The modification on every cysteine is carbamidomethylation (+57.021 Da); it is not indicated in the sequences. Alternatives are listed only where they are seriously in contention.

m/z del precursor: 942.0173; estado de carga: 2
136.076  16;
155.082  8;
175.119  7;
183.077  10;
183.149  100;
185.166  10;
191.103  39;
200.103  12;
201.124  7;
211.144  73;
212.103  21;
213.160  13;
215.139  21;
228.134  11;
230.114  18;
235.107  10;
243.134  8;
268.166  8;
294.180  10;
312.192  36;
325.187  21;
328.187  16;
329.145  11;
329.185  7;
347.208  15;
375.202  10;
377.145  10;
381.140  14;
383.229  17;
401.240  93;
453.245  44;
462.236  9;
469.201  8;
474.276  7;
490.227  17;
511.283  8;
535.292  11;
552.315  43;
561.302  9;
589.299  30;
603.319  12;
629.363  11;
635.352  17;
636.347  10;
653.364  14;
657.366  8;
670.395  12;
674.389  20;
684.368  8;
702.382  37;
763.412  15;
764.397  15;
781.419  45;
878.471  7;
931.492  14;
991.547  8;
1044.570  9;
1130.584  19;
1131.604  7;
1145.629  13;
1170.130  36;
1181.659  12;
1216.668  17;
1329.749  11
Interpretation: VLDFGGIPNLQVTQPITA (very likely, 85%)
PTMs: none | Elemental formula: C86H139N21O26 | Bonds covered: 6 of 17 | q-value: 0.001 | Source protein: Small ribosomal subunit protein eS17 (NEMVEDRAFT_v1g192160, A7SPQ4) | Location: 108-125 | Neutral mass: 1882.020 Da | Specificity: one end was not made by the enzyme | Residues the ladder does not order: V1-L2, F4-G6, P8-Q14, P15-I16, T17-A18
Explained peaks: y4 (401.240) | b8-H2O (781.419) | internal PNLQ (453.245) | internal PNLQV (552.315) | y2 (191.103) | b7 (702.382) | internal PIT (312.192) | b6 (589.299) | internal IPN (325.187) | a7 (674.389) | y4-H2O (383.229) | b3 (328.187) | internal PNLQVT (653.364) | b2 (213.160) | y11 (1181.659) | internal GGI (228.134) | internal PIT-H2O (294.180) | internal DFGG (377.145) | a2 (185.166) | internal FGGI (375.202) | a6 (561.302) | internal GIP (268.166) | b7-H2O (684.368) | y5-H2O (511.283) | internal QVT (329.185)

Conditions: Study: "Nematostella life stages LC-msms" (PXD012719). The sample was sourced from Nematostella vectensis. Proteins were proteolysed with trypsin. Fragmentation was carried out by HCD, with Q Exactive as the instrument.